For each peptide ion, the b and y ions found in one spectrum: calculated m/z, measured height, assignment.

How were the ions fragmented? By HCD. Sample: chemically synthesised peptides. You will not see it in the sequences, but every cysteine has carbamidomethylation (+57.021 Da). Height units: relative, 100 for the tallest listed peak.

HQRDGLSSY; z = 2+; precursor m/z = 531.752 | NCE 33
* 182.081 76 [y1+]
* 266.125 20 [b2+]
* 269.113 56 [y2+]
* 297.641 18 [b5++]
* 354.183 47 [b6++]
* 356.145 8 [y3+]
* 397.699 98 [b7++]
* 422.226 7 [b3+]
* 441.215 61 [b8++]
* 537.253 17 [b4+]
* 594.274 15 [b5+]
* 707.358 47 [b6+]
* 794.390 22 [b7+]
* 797.379 41 [y7+]
* 881.422 13 [b8+]
* 925.437 100 [y8+]

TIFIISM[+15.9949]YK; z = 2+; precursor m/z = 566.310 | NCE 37
* 147.113 17 [y1+]
* 215.139 100 [b2+]
* 310.176 36 [y2+]
* 362.207 28 [b3+]
* 457.212 24 [y3+]
* 475.292 2 [b4+]
* 544.244 62 [y4+]
* 657.328 72 [y5+]
* 770.412 26 [y6+]
* 917.480 40 [y7+]

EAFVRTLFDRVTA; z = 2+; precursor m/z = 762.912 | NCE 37
* 191.103 48 [y2+]
* 201.087 76 [b2+]
* 348.155 51 [b3+]
* 446.272 100 [y4+]
* 561.299 20 [y5+]
* 589.338 15 [y10++]
* 603.325 21 [b5+]
* 618.330 56 [b10++]
* 662.872 13 [y11++]
* 667.864 9 [b11++]
* 698.391 52 [y12++]
* 708.367 32 [y6+]
* 718.388 25 [b12++]
* 817.457 19 [b7+]
* 821.452 30 [y7+]
* 922.499 71 [y8+]
* 964.525 16 [b8+]
* 1079.552 83 [b9+]

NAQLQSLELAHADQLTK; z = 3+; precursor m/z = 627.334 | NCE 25
* 147.113 3 [y1+]
* 186.087 30 [b2+]
* 248.160 4 [y2+]
* 314.146 43 [b3+]
* 361.245 1 [y3+]
* 406.717 3 [y7++]
* 427.230 12 [b4+]
* 442.235 2 [y8++]
* 489.303 5 [y4+]
* 498.777 5 [y9++]
* 555.289 2 [b5+]
* 563.299 9 [y10++]
* 604.330 2 [y5+]
* 619.841 11 [y11++]
* 663.357 45 [y12++]
* 675.367 5 [y6+]
* 727.386 57 [y13++]
* 783.928 100 [y14++]
* 812.426 9 [y7+]
* 847.957 56 [y15++]
* 883.463 10 [y8+]
* 996.547 3 [y9+]
* 1125.590 3 [y10+]
* 1325.706 2 [y12+]

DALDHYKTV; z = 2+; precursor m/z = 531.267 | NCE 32
* 110.071 30 [imm. H]
* 118.086 33 [y1+]
* 187.071 98 [b2+]
* 219.134 100 [y2+]
* 300.155 17 [b3+]
* 324.179 19 [y5++]
* 347.229 32 [y3+]
* 381.693 19 [y6++]
* 415.182 5 [b4+]
* 422.203 5 [b7++]
* 438.235 41 [y7++]
* 472.727 56 [b8++]
* 473.753 25 [y8++]
* 510.292 27 [y4+]
* 552.241 79 [b5+]
* 647.351 43 [y5+]
* 715.305 65 [b6+]
* 762.378 51 [y6+]
* 843.400 56 [b7+]
* 875.462 25 [y7+]
* 944.447 10 [b8+]

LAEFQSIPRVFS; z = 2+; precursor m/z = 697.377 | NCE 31
* 185.128 56 [b2+]
* 253.118 3 [y2+]
* 314.171 41 [b3+]
* 461.239 8 [b4+]
* 508.288 5 [y4+]
* 589.298 3 [b5+]
* 605.341 100 [y5+]
* 676.330 3 [b6+]
* 718.425 18 [y6+]
* 805.457 70 [y7+]
* 933.515 41 [y8+]
* 1080.584 34 [y9+]
* 1209.626 14 [y10+]
* 1280.663 7 [y11+]

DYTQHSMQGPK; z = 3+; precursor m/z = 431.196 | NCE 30
* 147.113 12 [y1+]
* 244.166 17 [y2+]
* 279.098 12 [b2+]
* 301.187 40 [y3+]
* 324.163 2 [y6++]
* 392.692 100 [y7++]
* 429.246 15 [y4+]
* 456.721 8 [y8++]
* 507.245 96 [y9++]
* 560.286 23 [y5+]
* 588.777 8 [y10++]
* 647.318 78 [y6+]
* 784.377 91 [y7+]
* 912.436 4 [y8+]

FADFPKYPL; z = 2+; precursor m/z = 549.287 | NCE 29
* 132.102 52 [y1+]
* 219.113 57 [b2+]
* 229.155 100 [y2+]
* 334.140 67 [b3+]
* 392.218 18 [y3+]
* 481.208 12 [b4+]
* 483.740 8 [b8++]
* 617.366 86 [y5+]
* 764.434 24 [y6+]
* 869.419 49 [b7+]
* 879.461 51 [y7+]
* 950.498 18 [y8+]

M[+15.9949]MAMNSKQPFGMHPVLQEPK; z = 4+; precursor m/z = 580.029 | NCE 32
* 147.113 28 [y1+]
* 244.166 78 [y2+]
* 279.083 22 [b2+]
* 350.120 17 [b3+]
* 405.740 33 [y7++]
* 460.576 11 [y12+++]
* 474.269 11 [y8++]
* 501.267 11 [y4+]
* 568.300 17 [y10++]
* 614.351 28 [y5+]
* 641.834 22 [y11++]
* 656.666 6 [y17+++]
* 680.345 28 [y18+++]
* 690.361 100 [y12++]
* 713.419 11 [y6+]
* 754.390 6 [y13++]
* 810.472 72 [y7+]
* 947.531 11 [y8+]

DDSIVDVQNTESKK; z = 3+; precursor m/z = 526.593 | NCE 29
* 147.113 13 [y1+]
* 231.061 40 [b2+]
* 275.208 5 [y2+]
* 318.093 17 [b3+]
* 362.240 7 [y3+]
* 417.719 3 [y7++]
* 431.177 2 [b4+]
* 467.254 22 [y8++]
* 491.282 6 [y4+]
* 524.767 43 [y9++]
* 574.301 100 [y10++]
* 592.330 7 [y5+]
* 630.843 20 [y11++]
* 674.359 46 [y12++]
* 706.373 23 [y6+]
* 731.873 3 [y13++]
* 834.432 26 [y7+]
* 933.500 13 [y8+]
* 1048.527 29 [y9+]
* 1147.595 15 [y10+]

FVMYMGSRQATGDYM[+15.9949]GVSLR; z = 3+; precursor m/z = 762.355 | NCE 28
* 175.119 6 [y1+]
* 247.144 42 [b2+]
* 375.235 7 [y3+]
* 378.185 12 [b3+]
* 474.303 1 [y4+]
* 531.325 10 [y5+]
* 541.248 4 [b4+]
* 678.360 6 [y6+]
* 735.362 1 [y13++]
* 778.878 4 [y14++]
* 807.389 39 [y15++]
* 841.424 18 [y7+]
* 872.909 36 [y16++]
* 954.441 51 [y17++]
* 956.451 1 [y8+]
* 1013.472 7 [y9+]
* 1019.961 100 [y18++]
* 1069.495 6 [y19++]
* 1114.520 6 [y10+]